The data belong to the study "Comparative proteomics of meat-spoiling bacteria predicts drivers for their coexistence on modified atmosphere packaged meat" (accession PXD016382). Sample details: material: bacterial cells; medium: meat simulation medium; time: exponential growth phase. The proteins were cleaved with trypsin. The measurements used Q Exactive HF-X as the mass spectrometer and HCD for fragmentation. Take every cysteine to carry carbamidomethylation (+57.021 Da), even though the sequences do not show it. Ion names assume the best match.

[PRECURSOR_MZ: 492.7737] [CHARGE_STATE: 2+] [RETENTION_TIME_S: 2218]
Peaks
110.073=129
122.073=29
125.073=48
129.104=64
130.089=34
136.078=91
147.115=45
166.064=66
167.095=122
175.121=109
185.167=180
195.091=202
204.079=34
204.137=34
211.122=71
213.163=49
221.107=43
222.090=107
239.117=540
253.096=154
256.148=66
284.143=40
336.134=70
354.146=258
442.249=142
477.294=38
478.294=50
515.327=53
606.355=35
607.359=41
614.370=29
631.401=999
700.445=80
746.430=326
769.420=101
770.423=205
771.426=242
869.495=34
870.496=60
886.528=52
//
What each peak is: 631.401 [y5] | 239.117 [b2] | 746.430 [y6] | 354.146 [b3] | 185.167 [internal IV-CO] | 253.096 [internal HD] | 442.249 [y7^2] | 110.073 [immonium H] | 175.121 [y1] | 211.122 [a2] | 336.134 [b3-H2O] | 213.163 [internal IV] | 221.107 [b2-H2O] | 614.370 [y5-NH3]
Proposed sequence: THDPIVFR [0.99]
Mods: none | Precursor error: +14.2 ppm | Intensity explained: 61% | Species: Brochothrix thermosphacta